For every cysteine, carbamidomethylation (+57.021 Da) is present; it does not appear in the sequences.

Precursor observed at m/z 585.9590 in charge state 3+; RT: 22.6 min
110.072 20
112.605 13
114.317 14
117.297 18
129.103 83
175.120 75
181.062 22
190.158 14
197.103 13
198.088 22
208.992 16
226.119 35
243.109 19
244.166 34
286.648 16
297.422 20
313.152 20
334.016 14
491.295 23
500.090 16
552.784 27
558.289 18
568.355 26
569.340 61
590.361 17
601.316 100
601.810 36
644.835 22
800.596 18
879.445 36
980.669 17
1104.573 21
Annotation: 175.120 (y1 +R) | 491.295 (y4 +TSK) | 590.361 (y5 +V) | 879.445 (y8 +DSS) | 1104.573 (y10 +PQ) | 552.784 (y10²⁺) | 601.316 (y11²⁺ +P) | 644.835 (y12²⁺ +S) | 243.109 (b2 +QN) | 313.152 (internal-PQS)
First choice: QNPQSPPQDSSVTSKR, 99%
Molecular formula: C71H118N24O28
Mass error: +0.2 ppm
Backbone bonds with an ion: 8 of 15
Protein match: Protein deacetylase HDAC6 (HDAC6, Q9UBN7)
Residues: 18-33
Taxon: Homo sapiens
Measured neutral mass: 1754.855 Da
Order not fixed by the main ion series: Q1-N2, P3-Q4, P7-Q8, D9-S11, T13-K15

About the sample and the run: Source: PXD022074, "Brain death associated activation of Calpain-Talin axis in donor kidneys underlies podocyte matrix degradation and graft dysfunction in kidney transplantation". This sample is of Homo sapiens origin. The sample: run type: fraction series; material: kidney cortex biopsy, pooled; fraction: gel slice 06. For digestion, trypsin was used. Acquisition was done on Q Exactive HF.